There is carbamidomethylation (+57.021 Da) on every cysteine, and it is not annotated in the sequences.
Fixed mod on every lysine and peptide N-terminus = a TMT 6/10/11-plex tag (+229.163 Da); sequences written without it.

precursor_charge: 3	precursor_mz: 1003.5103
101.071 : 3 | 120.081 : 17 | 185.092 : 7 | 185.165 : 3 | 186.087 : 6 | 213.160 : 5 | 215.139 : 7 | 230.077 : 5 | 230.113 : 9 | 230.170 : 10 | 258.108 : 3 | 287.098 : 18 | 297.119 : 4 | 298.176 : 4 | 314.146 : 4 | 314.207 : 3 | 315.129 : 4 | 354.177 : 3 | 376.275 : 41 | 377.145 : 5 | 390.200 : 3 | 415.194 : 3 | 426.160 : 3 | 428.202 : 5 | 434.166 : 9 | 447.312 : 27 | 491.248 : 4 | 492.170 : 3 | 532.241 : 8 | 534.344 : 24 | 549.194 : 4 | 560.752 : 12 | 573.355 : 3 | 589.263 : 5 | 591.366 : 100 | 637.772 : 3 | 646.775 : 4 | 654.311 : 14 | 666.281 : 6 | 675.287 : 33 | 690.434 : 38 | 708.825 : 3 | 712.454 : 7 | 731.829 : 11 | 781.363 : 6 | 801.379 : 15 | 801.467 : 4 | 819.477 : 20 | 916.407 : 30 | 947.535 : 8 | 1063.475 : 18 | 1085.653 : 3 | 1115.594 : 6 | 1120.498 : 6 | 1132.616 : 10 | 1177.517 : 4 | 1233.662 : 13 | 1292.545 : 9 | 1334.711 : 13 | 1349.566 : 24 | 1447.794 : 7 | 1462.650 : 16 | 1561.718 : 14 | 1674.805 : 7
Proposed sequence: CTYFDFGGDGLVLTTQGQEVGSAK (high, 99%)
Modifications: only the fixed ones; Elemental formula: C127[13C]8H208N30[15N]2O43S; Calculated mass: 3007.5003 Da; Error: +2.9 ppm; Explained intensity: 81%; Bonds covered: 22 of 23; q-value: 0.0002; Species: Oceanidesulfovibrio marinus; Neutral mass: 3007.509 Da; Order not shown by the fragments: Q16-G17
Peaks accounted for:
* 591.37 = y4
* 376.28 = y1
* 690.43 = y5
* 916.41 = b5
* 447.31 = y2
* 1349.57 = b10
* 534.34 = y3
* 819.48 = y6
* 287.10 = int. GGDG
* 1063.48 = b6
* 120.08 = immonium F
* 1462.65 = b11
* 801.38 = b4
* 1561.72 = b12
* 654.31 = b3
* 1334.71 = y11
* 1233.66 = y10
* 230.17 = tag ion
* 1132.62 = y9
* 230.11 = int. TQ
* 1292.55 = b9
* 947.54 = y7
* 1674.81 = b13
* 1447.79 = y12
* 215.14 = int. LT
* 186.09 = int. QG
* 1120.50 = b7
* 1115.59 = y9-NH3
* 377.15 = int. DFGG
* 230.08 = int. GGD
* 213.16 = int. LV
* 297.12 = int. GQE-H2O
* 801.47 = y6-H2O
* 491.25 = b2
* 315.13 = int. GQE
* 314.15 = int. QGQ
* 1177.52 = b8
* 573.36 = y4-H2O
* 101.07 = immonium Q
* 415.19 = int. TQGQ
* 390.20 = b1
* 185.17 = int. LV-CO
* 258.11 = int. QE
* 314.21 = int. VLT

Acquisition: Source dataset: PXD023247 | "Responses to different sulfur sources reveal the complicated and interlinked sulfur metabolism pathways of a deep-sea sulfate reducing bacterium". Source species: Oceanidesulfovibrio marinus. Sample conditions: run type: fraction series; strain: CS1; material: cells. Proteins were cut into peptides with trypsin. For these measurements the instrument was Q Exactive Plus and fragmentation was done by HCD.